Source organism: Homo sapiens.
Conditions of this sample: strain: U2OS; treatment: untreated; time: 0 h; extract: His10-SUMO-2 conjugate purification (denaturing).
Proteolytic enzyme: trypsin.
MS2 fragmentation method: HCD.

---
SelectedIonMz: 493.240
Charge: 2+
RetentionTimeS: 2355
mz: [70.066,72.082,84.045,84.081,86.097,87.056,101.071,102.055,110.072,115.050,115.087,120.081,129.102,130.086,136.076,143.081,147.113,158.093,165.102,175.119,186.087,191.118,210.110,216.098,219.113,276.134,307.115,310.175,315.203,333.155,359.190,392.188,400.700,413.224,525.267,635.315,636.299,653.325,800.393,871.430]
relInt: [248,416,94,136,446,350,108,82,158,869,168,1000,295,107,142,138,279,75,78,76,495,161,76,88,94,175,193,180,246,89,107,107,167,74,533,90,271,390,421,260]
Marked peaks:
m/z 147.113: y1
m/z 310.175: y2
m/z 525.267: y4
m/z 653.325: y5
m/z 800.393: y6
m/z 400.700: y6^2+
m/z 871.430: y7
m/z 115.050: b1
m/z 186.087: b2
m/z 333.155: b3
m/z 129.102: y1-H2O
m/z 130.086: y1-NH3
m/z 635.315: y5-H2O
m/z 636.299: y5-NH3
m/z 392.188: y6-NH3^2+
m/z 87.056: a1
m/z 158.093: a2
m/z 191.118: AF-CO internal
m/z 216.098: QS internal
m/z 219.113: AF internal
m/z 276.134: FQ internal
m/z 84.045: Q-NH3 immonium
m/z 84.081: K-NH3 immonium
m/z 101.071: Q immonium
m/z 120.081: F immonium
m/z 136.076: Y immonium
Putative IDs:
* (+43.01)-AAFQSQYK | 0.99
Mods: carbamylation on the N-terminus
Molecular formula: C44H64N12O14
Intensity explained: 74%
Backbone bonds with an ion: 6 of 7
Source protein: ATP-dependent RNA helicase DDX42 (DDX42, Q86XP3)
Position in protein: 701-708
Organism: Homo sapiens